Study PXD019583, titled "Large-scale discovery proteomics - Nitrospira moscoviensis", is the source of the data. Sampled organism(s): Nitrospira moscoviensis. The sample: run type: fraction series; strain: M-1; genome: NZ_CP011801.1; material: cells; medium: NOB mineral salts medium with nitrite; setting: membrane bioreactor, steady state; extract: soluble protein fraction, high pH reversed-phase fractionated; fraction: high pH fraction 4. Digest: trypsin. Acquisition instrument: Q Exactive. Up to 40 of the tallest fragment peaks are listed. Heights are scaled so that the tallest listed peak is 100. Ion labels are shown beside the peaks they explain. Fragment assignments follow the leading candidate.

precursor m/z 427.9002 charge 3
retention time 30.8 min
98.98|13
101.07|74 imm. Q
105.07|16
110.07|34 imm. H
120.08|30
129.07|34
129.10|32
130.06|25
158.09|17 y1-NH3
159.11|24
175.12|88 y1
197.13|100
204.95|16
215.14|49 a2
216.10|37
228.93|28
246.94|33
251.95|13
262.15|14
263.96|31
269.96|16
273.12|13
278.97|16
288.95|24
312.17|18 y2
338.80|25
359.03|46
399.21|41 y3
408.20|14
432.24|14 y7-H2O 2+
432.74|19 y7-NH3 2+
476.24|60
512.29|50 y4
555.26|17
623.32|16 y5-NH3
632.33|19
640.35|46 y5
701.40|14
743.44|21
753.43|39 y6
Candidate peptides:
- EIASQLQLSHR | near certain, 99%
Mods: none | Molecular formula: C54H92N18O18 | Precursor mass error: -3.8 ppm | Share of listed intensity explained: 41% | Backbone bonds with an ion: 6 of 10 | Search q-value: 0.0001 | Protein: Response regulator, LuxR family (NITMOv2_4038, A0A0K2GIJ7) | Protein's organism: Nitrospira moscoviensis | Measured neutral mass: 1280.679 Da | Order not fixed by the main ion series: E1-Q5